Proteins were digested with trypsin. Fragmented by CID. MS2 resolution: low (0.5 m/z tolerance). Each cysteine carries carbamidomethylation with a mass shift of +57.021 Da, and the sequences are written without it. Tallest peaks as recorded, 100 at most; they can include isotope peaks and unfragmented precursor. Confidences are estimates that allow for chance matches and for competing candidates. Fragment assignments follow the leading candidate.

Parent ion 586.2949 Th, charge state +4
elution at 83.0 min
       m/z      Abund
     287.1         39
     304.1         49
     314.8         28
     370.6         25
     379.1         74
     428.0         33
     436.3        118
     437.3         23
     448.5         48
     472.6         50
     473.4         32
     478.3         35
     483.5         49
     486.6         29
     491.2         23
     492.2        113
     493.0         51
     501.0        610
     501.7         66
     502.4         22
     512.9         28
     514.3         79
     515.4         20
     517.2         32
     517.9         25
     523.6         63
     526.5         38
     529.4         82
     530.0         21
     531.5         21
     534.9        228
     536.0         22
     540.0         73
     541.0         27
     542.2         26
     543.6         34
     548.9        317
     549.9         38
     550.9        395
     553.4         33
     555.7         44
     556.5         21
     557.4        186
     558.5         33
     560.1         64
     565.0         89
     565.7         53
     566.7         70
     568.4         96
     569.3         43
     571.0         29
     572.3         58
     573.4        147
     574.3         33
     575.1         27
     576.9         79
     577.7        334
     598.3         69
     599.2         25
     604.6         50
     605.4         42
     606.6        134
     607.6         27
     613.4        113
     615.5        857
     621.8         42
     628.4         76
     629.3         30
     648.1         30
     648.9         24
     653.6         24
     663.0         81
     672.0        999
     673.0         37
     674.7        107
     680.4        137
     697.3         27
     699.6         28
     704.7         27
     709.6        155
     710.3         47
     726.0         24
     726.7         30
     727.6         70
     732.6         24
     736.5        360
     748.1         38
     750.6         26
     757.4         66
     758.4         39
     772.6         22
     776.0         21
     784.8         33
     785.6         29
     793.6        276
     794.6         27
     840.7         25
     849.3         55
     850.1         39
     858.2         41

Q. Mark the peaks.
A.
598.3  y5+
550.9  y10++
615.5  y11++
672.0  y12++
736.5  y13++
793.6  y14++
529.4  y14+++
680.4  y18+++
304.1  b2+
514.3  b4+
628.4  b5+
757.4  b6+
436.3  b7++
501.0  b8++
557.4  b9++
515.4  b4+ M+1
599.2  y5+ M+1
629.3  b5+ M+1
758.4  b6+ M+1

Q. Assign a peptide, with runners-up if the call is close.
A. FRPINENELEVGAFKDVNHN
How sure: firm

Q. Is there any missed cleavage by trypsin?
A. 1 missed: after K15.

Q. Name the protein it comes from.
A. Uncharacterized protein (NWMN_0685, A0A0H3K7J3), residues 217 to 236.

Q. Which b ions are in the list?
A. b2, b4, b5, b6, b7, b8 and b9.